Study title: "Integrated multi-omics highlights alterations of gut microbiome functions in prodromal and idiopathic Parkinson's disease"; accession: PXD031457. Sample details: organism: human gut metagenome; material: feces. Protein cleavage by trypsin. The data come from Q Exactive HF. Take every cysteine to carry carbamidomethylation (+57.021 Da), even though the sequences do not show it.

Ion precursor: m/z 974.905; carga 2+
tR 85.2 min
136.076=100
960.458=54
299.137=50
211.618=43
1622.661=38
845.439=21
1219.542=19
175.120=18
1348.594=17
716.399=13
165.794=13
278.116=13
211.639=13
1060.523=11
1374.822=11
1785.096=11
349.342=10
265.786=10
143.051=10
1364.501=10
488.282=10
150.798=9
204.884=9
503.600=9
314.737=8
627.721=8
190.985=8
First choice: YYGGCECVDEVEELAR
Certainty: secure
Chemical formula: C81H121N21O31S2
Calculated monoisotopic mass: 1947.7979 Da
Share of listed intensity explained: 62%
Backbone bonds with an ion: 8 of 15
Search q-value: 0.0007
Order taken from the database: G3-C5, C7-V8, V11-E12, E13-A15
Explained peaks: 136.076 [imm. Y], 175.120 [y1], 299.137 [a2], 488.282 [y4], 716.399 [y6], 845.439 [y7], 960.458 [y8], 1219.542 [y10], 1348.594 [y11], 1622.661 [y14]